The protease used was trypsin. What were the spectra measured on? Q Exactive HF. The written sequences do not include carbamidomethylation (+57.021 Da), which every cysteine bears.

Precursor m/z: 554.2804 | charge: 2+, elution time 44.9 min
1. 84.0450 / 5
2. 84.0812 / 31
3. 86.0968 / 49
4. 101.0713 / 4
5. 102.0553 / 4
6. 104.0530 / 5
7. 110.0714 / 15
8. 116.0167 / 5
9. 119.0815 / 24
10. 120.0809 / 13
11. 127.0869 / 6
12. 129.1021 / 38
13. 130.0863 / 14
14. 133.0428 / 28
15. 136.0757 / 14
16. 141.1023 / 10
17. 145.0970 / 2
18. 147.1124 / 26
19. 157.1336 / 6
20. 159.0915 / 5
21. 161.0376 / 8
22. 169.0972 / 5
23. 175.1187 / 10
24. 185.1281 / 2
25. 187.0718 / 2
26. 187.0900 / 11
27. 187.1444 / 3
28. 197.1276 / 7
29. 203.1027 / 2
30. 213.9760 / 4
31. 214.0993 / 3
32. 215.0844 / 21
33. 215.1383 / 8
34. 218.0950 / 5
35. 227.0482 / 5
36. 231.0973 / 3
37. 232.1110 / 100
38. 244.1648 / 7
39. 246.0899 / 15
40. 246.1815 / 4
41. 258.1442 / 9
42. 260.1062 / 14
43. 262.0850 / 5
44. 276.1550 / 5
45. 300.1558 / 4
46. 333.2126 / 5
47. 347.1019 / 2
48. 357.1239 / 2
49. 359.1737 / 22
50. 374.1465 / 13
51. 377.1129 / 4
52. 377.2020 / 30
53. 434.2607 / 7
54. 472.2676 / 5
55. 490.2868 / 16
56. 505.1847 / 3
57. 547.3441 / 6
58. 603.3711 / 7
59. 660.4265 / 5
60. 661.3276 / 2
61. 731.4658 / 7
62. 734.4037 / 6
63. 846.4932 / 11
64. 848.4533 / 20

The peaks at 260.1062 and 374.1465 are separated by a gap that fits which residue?
Gap of 114.0403 observed, consistent with residue mass 114.0429 for asparagine (N).

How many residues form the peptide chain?
9 residues.

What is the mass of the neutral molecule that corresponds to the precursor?
Using (m/z − 1.00728) × 2, the mass is 1106.546 Da.

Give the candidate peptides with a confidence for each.
- CVNMIITEK [high, 99%]

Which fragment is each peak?
84.05 Imm-E-18, 84.08 Imm-K-17, 86.10 Imm-L/I, 102.06 Imm-E, 104.05 Imm-M, 129.10 y1-18, 130.09 y1-17, 133.04 a1, 147.11 y1, 187.14 int(IT-28), 197.13 int(IT-18), 203.10 int(TE-28), 215.14 int(IT), 218.10 int(NM-28), 231.10 int(TE), 232.11 a2, 246.09 int(NM), 258.14 y2-18, 260.11 b2, 276.16 y2, 357.12 b3-17, 359.17 int(NMI), 374.15 b3, 377.20 y3, 490.29 y4, 505.18 b4, 603.37 y5, 734.40 y6, 848.45 y7